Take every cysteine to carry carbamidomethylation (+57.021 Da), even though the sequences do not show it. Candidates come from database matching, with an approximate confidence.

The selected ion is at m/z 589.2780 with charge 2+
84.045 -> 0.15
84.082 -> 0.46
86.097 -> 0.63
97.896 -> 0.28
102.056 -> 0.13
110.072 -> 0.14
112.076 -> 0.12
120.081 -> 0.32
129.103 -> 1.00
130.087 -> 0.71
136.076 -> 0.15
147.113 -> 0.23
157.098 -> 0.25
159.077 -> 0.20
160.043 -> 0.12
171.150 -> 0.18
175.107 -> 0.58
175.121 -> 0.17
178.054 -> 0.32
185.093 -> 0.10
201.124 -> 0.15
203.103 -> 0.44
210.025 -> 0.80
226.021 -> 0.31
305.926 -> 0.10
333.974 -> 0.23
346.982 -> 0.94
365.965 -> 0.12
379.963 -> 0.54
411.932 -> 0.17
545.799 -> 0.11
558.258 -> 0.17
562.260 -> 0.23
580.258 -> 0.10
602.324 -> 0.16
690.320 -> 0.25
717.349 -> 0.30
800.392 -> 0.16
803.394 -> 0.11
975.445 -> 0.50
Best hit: TTGDIQDNWK (99%)
Formula: C50H76N14O19
Calculated mass: 1176.5411 Da
Intensity explained: 44%
Backbone bonds with an ion: 5 of 9
Residues whose order the peaks leave open: G3-D4, D7-W9
Peak labels: [(129.103, "y1-H2O"), (130.087, "y1-NH3"), (86.097, "imm(L/I)"), (175.107, "a2"), (975.445, "y8"), (84.082, "imm(K-NH3)"), (203.103, "b2"), (690.320, "y5"), (562.260, "y4"), (147.113, "y1"), (84.045, "imm(Q-NH3)"), (803.394, "y6"), (185.093, "b2-H2O")]

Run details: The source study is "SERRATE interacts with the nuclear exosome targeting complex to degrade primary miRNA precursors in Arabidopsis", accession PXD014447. The sample is from Arabidopsis thaliana. The proteins had been digested by trypsin. The instrument was Q Exactive.